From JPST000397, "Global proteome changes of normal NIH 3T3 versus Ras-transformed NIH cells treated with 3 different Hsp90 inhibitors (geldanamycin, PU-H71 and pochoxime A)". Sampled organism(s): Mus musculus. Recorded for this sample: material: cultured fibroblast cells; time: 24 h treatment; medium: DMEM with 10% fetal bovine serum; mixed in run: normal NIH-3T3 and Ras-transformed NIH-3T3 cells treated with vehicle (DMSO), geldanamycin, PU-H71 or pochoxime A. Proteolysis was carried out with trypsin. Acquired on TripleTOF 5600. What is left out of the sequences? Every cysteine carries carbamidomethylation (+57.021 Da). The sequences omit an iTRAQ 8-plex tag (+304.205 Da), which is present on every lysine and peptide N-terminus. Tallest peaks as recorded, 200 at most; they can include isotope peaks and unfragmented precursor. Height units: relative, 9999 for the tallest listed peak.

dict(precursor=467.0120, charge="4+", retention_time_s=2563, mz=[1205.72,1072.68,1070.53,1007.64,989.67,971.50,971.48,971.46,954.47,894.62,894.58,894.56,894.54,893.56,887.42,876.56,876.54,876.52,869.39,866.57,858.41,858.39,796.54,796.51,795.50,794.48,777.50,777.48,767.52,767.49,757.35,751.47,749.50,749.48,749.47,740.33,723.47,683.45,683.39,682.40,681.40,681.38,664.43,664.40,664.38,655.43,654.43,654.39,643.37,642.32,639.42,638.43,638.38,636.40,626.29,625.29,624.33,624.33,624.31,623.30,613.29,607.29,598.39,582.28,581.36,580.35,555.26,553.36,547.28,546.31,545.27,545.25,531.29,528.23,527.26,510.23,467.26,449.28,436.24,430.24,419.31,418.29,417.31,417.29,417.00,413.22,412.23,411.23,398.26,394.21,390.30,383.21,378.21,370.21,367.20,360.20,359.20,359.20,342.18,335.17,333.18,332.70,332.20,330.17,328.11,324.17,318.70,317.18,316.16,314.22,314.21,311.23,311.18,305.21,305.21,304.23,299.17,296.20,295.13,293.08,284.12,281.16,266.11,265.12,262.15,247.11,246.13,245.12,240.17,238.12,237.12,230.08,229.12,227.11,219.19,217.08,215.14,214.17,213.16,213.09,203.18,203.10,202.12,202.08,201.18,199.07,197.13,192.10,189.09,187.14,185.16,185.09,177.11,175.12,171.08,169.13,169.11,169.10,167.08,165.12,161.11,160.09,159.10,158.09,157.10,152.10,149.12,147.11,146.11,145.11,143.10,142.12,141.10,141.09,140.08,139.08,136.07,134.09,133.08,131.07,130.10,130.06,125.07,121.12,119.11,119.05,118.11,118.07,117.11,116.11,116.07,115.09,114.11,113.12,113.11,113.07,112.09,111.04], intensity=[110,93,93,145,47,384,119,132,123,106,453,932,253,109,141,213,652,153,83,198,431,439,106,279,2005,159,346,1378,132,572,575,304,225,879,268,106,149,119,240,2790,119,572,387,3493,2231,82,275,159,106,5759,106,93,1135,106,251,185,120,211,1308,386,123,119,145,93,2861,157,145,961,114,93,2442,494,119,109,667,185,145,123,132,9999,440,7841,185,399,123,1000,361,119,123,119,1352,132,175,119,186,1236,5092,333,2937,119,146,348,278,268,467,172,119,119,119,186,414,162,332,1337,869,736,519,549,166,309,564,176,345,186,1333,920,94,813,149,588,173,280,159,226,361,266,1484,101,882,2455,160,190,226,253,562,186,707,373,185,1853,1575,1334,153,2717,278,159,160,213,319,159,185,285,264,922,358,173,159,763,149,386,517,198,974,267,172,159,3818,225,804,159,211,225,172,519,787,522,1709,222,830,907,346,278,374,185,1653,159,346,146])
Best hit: LYTLVLTDPDAPSR, very strong
Elemental formula: C77[13C]7H137N20[15N]O26 | Calculated monoisotopic mass: 1864.0249 Da | Error: -3.2 ppm | Bonds covered: 13 of 13 | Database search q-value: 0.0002 | Order taken from the database: none
Fragment annotation:
imm(R-NH3) 112.09
reporter 113.11
reporter 113.12
reporter 114.11
reporter 116.11
reporter 117.11
reporter 118.11
reporter 119.11
reporter 121.12
imm(Y) 136.07
int(AP-CO) 141.10
int(PS-CO) 157.10
y1-NH3 158.09
int(PS-H2O) 167.08
int(AP) 169.10
y1 175.12
int(PS) 185.09
int(LV-CO) 185.16
int(TL-CO) 187.14
int(TD-CO) 189.09
int(TL-H2O) 197.13
int(TD-H2O) 199.07
int(DP) 213.09
int(LV) 213.16
int(TL) 215.14
int(TD) 217.08
int(YT-CO) 237.12
y2-NH3 245.12
y2-NH3 iso1 246.13
int(YT-H2O) 247.11
y2 262.15
int(YT) 265.12
int(PDA) 284.12
int(TLV-H2O) 296.20
tag ion 305.21
int(TLV) 314.21
int(DPD) 328.11
y3-NH3 342.18
y3 359.20
a1 390.30
y4-H2O 412.23
y4-NH3 413.22
b1 418.29
y4 430.24
y5-H2O 527.26
y5 545.27
a2 553.36
b2 581.36
y6-H2O 624.31
y6-NH3 625.29
y6 642.32
b3-H2O 664.40
b3 682.40
y7-NH3 740.33
y7 757.35
a4 767.49
b4-H2O 777.48
b4 795.50
b4 iso1 796.51
y8 858.39
b5-H2O 876.54
b5 894.56
y9 971.48
b6 1007.64
y10 1070.53
b8-H2O 1205.72